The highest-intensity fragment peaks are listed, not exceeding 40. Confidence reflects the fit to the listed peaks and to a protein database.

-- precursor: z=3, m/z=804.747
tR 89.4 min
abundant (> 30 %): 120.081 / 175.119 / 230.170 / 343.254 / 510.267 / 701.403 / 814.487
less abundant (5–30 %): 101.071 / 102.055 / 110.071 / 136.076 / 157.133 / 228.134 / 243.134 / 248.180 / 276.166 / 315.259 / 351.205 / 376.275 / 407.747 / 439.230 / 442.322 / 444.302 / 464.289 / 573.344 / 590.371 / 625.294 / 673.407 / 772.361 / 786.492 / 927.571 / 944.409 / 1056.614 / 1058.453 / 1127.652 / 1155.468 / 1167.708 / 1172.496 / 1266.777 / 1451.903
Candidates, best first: {"(+229.16)-ITEQLIEAINNGDFDAYTR": "high"}
Modified residues: a TMT 6/10/11-plex tag on the N-terminus | Calculated monoisotopic mass: 2411.2172 Da | Share of listed intensity explained: 80% | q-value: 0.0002 | Protein: calcium/calmodulin-dependent protein kinase (LOC100705041, I3KFR0) | Position in protein: 491-509 | Measured neutral mass: 2411.219 Da | Stretches of unproven order: G12-D13
Peak labels: Q immonium = 101.07 | E immonium = 102.06 | F immonium = 120.08 | Y immonium = 136.08 | y1 = 175.12 | int. IN = 228.13 | tag ion = 230.17 | int. IE = 243.13 | y2 = 276.17 | a1 = 315.26 | b1 = 343.25 | y3 = 439.23 | b2 = 444.30 | y4 = 510.27 | b3 = 573.34 | y5 = 625.29 | a4 = 673.41 | b4 = 701.40 | y6 = 772.36 | a5 = 786.49 | b5 = 814.49 | b6 = 927.57 | y8 = 944.41 | b7 = 1056.61 | y9 = 1058.45 | b8 = 1127.65 | y10-NH3 = 1155.47 | y10 = 1172.50

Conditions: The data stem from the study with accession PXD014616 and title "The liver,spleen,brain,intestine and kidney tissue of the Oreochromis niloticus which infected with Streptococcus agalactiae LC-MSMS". Sample source (organism): Oreochromis niloticus niloticus. Recorded for this sample: fraction: 10. Digestion protease: trypsin. Instrument used: Q Exactive. Fragmentation used: HCD.